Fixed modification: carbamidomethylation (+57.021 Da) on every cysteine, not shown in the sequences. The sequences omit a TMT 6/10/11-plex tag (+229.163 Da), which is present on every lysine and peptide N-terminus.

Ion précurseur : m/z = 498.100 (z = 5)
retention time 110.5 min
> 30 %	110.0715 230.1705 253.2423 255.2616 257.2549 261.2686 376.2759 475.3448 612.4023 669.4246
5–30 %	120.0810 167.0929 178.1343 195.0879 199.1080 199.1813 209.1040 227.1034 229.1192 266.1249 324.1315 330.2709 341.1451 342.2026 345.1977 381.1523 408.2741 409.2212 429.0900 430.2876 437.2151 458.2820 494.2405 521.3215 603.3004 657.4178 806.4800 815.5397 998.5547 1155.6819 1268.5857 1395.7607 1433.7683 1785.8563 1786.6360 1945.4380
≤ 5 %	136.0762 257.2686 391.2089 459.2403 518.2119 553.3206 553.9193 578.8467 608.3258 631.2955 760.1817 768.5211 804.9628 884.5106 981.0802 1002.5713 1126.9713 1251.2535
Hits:
#1 DLKPENILLDAHGHVK, 99%
Formula: C104[13C]12H191N26[15N]3O30
Matched intensity: 60%
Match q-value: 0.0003
Measured neutral mass: 2485.464 Da
Matched peaks: 110.0715 (immonium H), 167.0929 (internal HG-CO), 195.0879 (internal HG), 199.1080 (internal PE-CO), 209.1040 (internal AH), 227.1034 (internal PE), 229.1192 (internal LD), 230.1705 (tag ion), 266.1249 (internal AHG), 324.1315 (internal DAH), 341.1451 (internal PEN), 342.2026 (internal LLD), 345.1977 (b1), 376.2759 (y1), 381.1523 (internal DAHG), 408.2741 (b3²⁺), 430.2876 (a2), 437.2151 (internal LDAH), 458.2820 (b2), 475.3448 (y2), 521.3215 (b5²⁺), 553.3206 (y8²⁺), 612.4023 (y3), 669.4246 (y4), 806.4800 (y5), 815.5397 (b3), 1155.6819 (b6)

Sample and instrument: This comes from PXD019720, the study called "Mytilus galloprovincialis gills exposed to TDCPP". This one is from Mytilus galloprovincialis. Conditions of this sample: run type: fraction series; material: gills; mixed conditions: control, solvent control (acetone) and TDCPP 10 µg/L at 7 and 28 days; extract: high pH reversed-phase peptide fraction; fraction: fraction 5. Digestion of the proteins employed trypsin. The spectra were recorded on LTQ Orbitrap Elite.